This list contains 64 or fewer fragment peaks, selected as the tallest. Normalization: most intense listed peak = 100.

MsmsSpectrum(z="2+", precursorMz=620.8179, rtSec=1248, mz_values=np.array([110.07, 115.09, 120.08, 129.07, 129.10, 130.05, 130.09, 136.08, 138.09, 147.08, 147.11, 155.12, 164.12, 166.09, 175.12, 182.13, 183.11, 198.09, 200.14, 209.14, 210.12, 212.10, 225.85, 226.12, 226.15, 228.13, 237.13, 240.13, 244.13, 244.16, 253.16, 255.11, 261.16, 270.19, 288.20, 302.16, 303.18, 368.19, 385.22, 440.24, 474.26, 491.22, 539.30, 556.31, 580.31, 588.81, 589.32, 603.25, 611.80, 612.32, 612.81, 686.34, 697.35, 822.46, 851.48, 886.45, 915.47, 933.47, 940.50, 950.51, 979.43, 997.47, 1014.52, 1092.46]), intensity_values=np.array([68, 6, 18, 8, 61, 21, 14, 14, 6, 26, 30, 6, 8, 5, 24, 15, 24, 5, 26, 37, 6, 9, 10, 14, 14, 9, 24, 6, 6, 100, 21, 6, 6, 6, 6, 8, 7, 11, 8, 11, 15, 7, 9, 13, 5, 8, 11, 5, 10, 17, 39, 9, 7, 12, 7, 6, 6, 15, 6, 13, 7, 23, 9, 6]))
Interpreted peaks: y1 = 147.11, y2 = 244.16, b2 = 237.13, b8 = 997.47, y1-H2O = 129.10, y1-NH3 = 130.09, y2-H2O = 226.15, y8-CH4SO = 940.50, b8-CH4SO = 933.47, a2 = 209.14, parent-NH3²⁺ = 612.32, imm(H) = 110.07
Assignment: HVM(ox)QLEKDPK 90%
Formula: C53H89N15O17S
Monoisotopic mass: 1239.6282 Da
Bonds covered: 3 of 9
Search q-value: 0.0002
From protein: AT-rich interactive domain-containing protein 2 (ARID2, Q68CP9)
Protein's organism: Homo sapiens
Residues whose order the peaks leave open: H1-V2, M3-D8
Likely also present: QVQSLM(ox)VHQR/2 at m/z 621.32, with y1 = 175.12, b2 = 228.13, y2 = 303.18, y3 = 440.24, y4 = 539.30, b5 = 556.31, y5 = 686.34, y8 = 1014.52

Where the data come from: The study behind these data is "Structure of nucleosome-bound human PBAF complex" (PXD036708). Source organism: Homo sapiens. Peptides were generated by digestion with trypsin. The peptide ions were fragmented by HCD; the mass spectrometer was Q Exactive.